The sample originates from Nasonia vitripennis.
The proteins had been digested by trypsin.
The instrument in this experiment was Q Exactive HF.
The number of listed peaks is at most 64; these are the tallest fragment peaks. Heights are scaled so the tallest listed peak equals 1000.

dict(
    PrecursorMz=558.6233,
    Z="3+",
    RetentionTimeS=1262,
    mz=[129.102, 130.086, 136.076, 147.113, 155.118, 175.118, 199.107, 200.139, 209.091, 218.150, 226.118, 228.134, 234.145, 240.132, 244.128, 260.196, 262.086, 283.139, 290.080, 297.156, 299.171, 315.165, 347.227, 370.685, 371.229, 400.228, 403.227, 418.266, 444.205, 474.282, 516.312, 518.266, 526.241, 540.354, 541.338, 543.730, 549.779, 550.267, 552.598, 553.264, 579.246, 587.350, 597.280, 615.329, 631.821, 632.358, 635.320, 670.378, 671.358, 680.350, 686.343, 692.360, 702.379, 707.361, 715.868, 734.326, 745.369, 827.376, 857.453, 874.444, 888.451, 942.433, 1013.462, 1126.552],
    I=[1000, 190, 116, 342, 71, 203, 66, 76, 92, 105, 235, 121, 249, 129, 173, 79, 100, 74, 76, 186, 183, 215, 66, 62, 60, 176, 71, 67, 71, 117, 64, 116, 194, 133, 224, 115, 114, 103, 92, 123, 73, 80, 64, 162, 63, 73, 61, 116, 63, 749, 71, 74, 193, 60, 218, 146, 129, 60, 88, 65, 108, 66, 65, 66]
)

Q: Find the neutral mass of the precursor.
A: Applying (m/z − 1.00728) × 3 yields 1672.848 Da.

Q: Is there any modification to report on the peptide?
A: Yes. Modification(s): carbamidomethylation on C9.

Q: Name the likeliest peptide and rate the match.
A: DKAPGQKEC[Carbamidomethyl]EIAISK
Conf.: 99%

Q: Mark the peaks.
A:
y(1) 147.11
y(2) 234.15
y(3) 347.23
y(4) 418.27
y(11)++ 631.82
y(12)++ 680.35
y(13)++ 715.87
b(2) 244.13
b(3) 315.17
y(1)-H2O 129.10
y(1)-NH3 130.09
y(13)-NH3++ 707.36
b(2)-H2O 226.12
b(3)-H2O 297.16
internal PGQ 283.14

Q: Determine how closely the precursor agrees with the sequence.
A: From the calculated m/z, 558.6224, an error of +1.6 ppm follows.

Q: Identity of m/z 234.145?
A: Peak at m/z 234.145, assigned y(2): the last 2 residues (SK), charge 1+.